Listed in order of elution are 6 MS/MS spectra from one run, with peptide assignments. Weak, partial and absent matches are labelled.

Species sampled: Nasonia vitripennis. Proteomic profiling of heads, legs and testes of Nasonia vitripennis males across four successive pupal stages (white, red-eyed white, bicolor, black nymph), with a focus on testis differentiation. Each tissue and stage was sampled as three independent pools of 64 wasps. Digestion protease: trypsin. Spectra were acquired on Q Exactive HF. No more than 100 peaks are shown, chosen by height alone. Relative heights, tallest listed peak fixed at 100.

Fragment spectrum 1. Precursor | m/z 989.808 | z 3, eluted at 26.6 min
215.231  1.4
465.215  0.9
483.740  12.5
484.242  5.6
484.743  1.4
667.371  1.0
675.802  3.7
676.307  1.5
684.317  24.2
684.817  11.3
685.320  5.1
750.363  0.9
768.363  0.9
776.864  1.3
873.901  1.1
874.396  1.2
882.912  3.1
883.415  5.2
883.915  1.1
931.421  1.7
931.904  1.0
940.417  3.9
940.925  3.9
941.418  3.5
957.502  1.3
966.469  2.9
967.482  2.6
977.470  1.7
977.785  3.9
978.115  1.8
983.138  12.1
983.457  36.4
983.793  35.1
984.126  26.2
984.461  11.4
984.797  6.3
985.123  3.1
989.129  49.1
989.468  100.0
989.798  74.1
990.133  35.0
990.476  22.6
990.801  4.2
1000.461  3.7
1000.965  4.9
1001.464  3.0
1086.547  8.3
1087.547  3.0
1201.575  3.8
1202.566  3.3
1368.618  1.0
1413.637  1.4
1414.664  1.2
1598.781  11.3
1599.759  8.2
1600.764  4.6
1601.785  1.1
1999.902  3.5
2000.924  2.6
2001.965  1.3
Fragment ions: 957.502 y11; 1086.547 y12; 1201.575 y13; 1413.637 y15; 1598.781 y17; 1999.902 y21; 1000.461 y21^2+; 667.371 b5; 966.469 b8; 483.740 b8^2+; 684.317 b12^2+; 776.864 b14^2+; 882.912 b16^2+; 940.417 b17^2+; 675.802 b12-NH3^2+; 768.363 b14-NH3^2+; 873.901 b16-H2O^2+; 931.421 b17-H2O^2+; 931.904 b17-NH3^2+; 983.138 parent-H2O^3+; 983.457 parent-NH3^3+; 989.129 parent^3+; 484.242 b8^2+ M+1; 484.743 b8^2+ M+2; 676.307 b12-NH3^2+ M+1; 684.817 b12^2+ M+1; 685.320 b12^2+ M+2; 874.396 b16-H2O^2+ M+1; 883.415 b16^2+ M+1; 883.915 b16^2+ M+2; 940.925 b17^2+ M+1; 983.793 parent-NH3^3+ M+1; 984.126 parent-NH3^3+ M+2; 984.461 parent-NH3^3+ M+3; 989.468 parent^3+ M+1; 989.798 parent^3+ M+2; 990.133 parent^3+ M+3; 1000.965 y21^2+ M+1; 1001.464 y21^2+ M+2; 1087.547 y12 M+1
Possible peptides:
1. QRRPEPSDSQADGKPDDEGAAVGAAVGER via the M+2 peak | 90%
PTMs: none; Calculated monoisotopic mass: 2964.3922 Da; Species: Nasonia vitripennis

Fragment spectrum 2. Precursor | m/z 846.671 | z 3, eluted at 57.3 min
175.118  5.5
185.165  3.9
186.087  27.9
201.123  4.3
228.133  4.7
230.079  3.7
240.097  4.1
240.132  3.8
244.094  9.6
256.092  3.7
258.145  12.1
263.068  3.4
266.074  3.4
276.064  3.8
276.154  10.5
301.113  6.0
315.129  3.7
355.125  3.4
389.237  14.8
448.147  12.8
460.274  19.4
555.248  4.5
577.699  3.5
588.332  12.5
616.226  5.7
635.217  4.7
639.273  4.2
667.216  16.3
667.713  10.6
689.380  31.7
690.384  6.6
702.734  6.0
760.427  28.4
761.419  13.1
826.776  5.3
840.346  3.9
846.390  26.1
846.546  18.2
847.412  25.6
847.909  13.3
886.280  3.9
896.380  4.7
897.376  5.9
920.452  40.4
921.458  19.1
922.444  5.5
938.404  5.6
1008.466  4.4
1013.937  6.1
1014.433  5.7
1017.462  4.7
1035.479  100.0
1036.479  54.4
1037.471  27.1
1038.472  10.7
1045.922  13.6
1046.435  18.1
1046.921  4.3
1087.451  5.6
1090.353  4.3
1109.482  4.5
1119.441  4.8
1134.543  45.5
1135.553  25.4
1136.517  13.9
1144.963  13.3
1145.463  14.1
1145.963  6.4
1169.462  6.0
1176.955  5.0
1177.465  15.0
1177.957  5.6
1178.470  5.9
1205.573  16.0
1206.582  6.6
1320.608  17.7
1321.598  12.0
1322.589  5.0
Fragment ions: 276.154 y2; 389.237 y3; 460.274 y4; 588.332 y5; 689.380 y6; 760.427 y7; 920.452 y8; 1035.479 y9; 1134.543 y10; 1205.573 y11; 1320.608 y12; 1045.922 y18^2+; 1119.441 y19^2+; 1176.955 y20^2+; 186.087 b2; 301.113 b3; 448.147 b4; 258.145 y2-H2O; 1017.462 y9-H2O; 244.094 QD internal; 263.068 DM[Oxidation] internal; 276.064 DC[Carbamidomethyl] internal; 315.129 QDA internal; 690.384 y6 M+1; 921.458 y8 M+1; 1036.479 y9 M+1; 1135.553 y10 M+1; 1206.582 y11 M+1
Possible peptides:
1. NADM[Oxidation]SEEMQQDAVDC[Carbamidomethyl]ATQALEK with a potassium ion in place of a proton (+37.956 Da); the site is not settled | 90%
Species: Nasonia vitripennis

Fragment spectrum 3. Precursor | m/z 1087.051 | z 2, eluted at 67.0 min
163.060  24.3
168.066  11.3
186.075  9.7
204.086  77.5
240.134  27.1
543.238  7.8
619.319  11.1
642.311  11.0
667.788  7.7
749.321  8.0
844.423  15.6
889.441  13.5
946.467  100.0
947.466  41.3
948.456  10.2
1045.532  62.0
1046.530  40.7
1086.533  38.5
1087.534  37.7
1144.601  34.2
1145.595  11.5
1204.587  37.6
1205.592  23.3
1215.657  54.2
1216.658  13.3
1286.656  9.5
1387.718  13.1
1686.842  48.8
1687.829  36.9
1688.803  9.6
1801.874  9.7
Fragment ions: 619.319 y5; 889.441 y8; 946.467 y9; 1045.532 y10; 1144.601 y11; 1215.657 y12; 1286.656 y13; 1387.718 y14; 1686.842 y17; 1801.874 y18; 240.134 b3-H2O; 543.238 PSDTAA internal; 947.466 y9 M+1; 1046.530 y10 M+1; 1145.595 y11 M+1; 1216.658 y12 M+1
Possible peptides:
1. GSLLDPSDTAAVVGGNVQTSQR via the M+1 peak | 90%
PTMs: none; Calculated monoisotopic mass: 2171.0818 Da; Species: Nasonia vitripennis

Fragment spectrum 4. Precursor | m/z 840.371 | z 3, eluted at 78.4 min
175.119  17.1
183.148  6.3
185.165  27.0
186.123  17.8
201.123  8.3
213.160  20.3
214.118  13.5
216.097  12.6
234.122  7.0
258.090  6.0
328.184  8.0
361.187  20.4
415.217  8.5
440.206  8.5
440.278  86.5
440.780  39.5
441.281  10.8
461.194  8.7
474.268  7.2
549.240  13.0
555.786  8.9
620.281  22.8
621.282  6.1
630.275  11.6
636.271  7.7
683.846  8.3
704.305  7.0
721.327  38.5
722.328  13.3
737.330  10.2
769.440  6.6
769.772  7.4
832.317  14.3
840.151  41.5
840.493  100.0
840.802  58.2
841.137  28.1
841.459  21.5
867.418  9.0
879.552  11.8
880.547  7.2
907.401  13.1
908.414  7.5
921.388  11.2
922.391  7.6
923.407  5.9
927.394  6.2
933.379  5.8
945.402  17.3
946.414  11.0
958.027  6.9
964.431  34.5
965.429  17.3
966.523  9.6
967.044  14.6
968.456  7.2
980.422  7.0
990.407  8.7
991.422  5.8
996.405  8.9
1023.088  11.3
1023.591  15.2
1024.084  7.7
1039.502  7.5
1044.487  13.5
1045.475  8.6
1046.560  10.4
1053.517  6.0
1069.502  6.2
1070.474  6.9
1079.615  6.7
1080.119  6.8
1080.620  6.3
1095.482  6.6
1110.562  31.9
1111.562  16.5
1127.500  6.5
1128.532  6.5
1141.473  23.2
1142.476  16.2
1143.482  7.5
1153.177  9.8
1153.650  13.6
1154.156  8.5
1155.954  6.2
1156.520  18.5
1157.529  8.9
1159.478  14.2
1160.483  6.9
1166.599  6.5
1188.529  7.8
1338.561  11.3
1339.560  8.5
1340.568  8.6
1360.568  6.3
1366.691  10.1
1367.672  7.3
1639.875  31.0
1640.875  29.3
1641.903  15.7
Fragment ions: -
Possible peptides: unidentified

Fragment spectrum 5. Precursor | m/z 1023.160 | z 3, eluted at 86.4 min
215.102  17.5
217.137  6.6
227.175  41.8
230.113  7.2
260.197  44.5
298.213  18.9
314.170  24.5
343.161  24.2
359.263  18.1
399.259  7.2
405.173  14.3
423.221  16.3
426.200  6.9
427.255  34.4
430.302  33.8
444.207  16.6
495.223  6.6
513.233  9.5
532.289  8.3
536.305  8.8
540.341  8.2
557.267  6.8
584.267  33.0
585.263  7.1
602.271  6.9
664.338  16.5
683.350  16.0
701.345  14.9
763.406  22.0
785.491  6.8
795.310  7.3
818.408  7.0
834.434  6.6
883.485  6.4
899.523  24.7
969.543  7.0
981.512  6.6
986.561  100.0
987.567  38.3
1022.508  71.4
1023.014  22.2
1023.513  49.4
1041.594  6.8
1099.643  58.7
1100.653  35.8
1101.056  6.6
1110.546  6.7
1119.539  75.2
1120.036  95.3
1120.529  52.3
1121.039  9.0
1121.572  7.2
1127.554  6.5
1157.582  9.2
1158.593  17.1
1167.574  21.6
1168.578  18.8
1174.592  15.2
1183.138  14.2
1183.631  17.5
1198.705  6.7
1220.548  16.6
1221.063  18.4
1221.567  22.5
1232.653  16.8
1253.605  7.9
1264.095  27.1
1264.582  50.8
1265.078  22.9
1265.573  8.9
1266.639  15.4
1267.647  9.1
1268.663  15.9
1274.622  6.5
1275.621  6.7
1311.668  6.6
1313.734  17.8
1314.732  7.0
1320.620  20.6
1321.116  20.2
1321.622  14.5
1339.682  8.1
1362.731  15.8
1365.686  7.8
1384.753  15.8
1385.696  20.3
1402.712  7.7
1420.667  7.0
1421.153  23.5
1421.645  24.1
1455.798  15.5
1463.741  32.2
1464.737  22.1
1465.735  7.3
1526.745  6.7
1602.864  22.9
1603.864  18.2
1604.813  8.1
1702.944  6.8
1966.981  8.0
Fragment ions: 423.221 y3; 536.305 y4; 883.485 y7; 1127.554 y9; 1274.622 y10; 1402.712 y11; 1604.813 y13; 1119.539 y20^2+; 1220.548 y22^2+; 1264.095 y23^2+; 1320.620 y24^2+; 1420.667 y26^2+; 227.175 b2; 298.213 b3; 427.255 b4; 540.341 b5; 1157.582 b12; 981.512 y8-NH3; 1110.546 y9-NH3; 1385.696 y11-NH3; 399.259 a4; 314.170 LAE internal; 1120.036 y20^2+ M+1; 1120.529 y20^2+ M+2; 1121.039 y20^2+ M+3; 1158.593 b12 M+1; 1275.621 y10 M+1; 1321.116 y24^2+ M+1; 1321.622 y24^2+ M+2
Possible peptides:
1. ILAELSSDPSGSASFSDKFEDLSFLFEK via the M+1 peak | 90%
PTMs: none; Calculated monoisotopic mass: 3065.4757 Da

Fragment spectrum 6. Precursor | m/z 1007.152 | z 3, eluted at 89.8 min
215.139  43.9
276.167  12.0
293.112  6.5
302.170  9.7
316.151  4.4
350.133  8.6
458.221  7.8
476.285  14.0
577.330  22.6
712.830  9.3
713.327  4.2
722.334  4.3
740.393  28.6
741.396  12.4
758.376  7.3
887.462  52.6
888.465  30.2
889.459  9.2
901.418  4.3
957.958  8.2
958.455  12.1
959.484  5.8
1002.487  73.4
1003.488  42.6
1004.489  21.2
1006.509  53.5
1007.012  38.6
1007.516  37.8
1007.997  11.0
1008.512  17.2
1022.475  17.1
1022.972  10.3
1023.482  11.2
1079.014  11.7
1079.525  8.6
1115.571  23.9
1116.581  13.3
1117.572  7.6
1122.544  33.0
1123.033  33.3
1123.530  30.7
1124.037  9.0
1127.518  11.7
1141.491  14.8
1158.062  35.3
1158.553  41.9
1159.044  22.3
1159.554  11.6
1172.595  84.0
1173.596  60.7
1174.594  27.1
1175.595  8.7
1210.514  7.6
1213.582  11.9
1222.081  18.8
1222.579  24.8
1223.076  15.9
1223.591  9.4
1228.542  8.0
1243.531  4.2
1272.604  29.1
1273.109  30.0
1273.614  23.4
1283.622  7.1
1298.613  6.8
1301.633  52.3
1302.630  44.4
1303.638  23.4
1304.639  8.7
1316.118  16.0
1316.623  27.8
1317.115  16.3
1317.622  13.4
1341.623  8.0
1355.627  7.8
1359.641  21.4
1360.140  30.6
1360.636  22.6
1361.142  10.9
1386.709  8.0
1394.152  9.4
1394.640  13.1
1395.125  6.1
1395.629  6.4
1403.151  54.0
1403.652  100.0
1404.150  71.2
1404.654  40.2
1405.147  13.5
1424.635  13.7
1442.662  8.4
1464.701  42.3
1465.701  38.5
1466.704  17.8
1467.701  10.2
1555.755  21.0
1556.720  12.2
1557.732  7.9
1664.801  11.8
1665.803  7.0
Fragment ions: 276.167 y2; 476.285 y4; 577.330 y5; 740.393 y6; 887.462 y7; 1002.487 y8; 1115.571 y9; 1172.595 y10; 1301.633 y11; 1464.701 y12; 1664.801 y14; 901.418 y15^2+; 957.958 y16^2+; 1022.475 y17^2+; 1079.014 y18^2+; 1122.544 y19^2+; 1158.062 y20^2+; 1222.081 y21^2+; 1272.604 y22^2+; 1316.118 y23^2+; 1359.641 y24^2+; 1403.151 y25^2+; 215.139 b2; 302.170 b3; 1355.627 b13; 1442.662 b14; 1555.755 b15; 1283.622 y11-H2O; 1213.582 y21-NH3^2+; 1394.152 y25-H2O^2+; 458.221 b5-H2O; 758.376 b8-H2O; 1424.635 b14-H2O; 293.112 YE internal; 350.133 YEG internal; 741.396 y6 M+1; 888.465 y7 M+1; 958.455 y16^2+ M+1; 1003.488 y8 M+1; 1004.489 y8 M+2; 1022.972 y17^2+ M+1; 1023.482 y17^2+ M+2; 1079.525 y18^2+ M+1; 1116.581 y9 M+1; 1173.596 y10 M+1; 1174.594 y10 M+2; 1175.595 y10 M+3; 1222.579 y21^2+ M+1; 1223.076 y21^2+ M+2; 1273.109 y22^2+ M+1; 1273.614 y22^2+ M+2; 1302.630 y11 M+1; 1303.638 y11 M+2; 1304.639 y11 M+3; 1316.623 y23^2+ M+1; 1317.115 y23^2+ M+2; 1317.622 y23^2+ M+3; 1360.140 y24^2+ M+1; 1360.636 y24^2+ M+2; 1361.142 y24^2+ M+3; 1403.652 y25^2+ M+1; 1404.150 y25^2+ M+2; 1404.654 y25^2+ M+3; 1465.701 y12 M+1; 1466.704 y12 M+2; 1467.701 y12 M+3; 1665.803 y14 M+1
Possible peptides:
1. TLSSSTQASIEIDSLYEGIDFYTSITR, carrying a sodium ion in place of a proton (+21.982 Da) at an undetermined site | 90%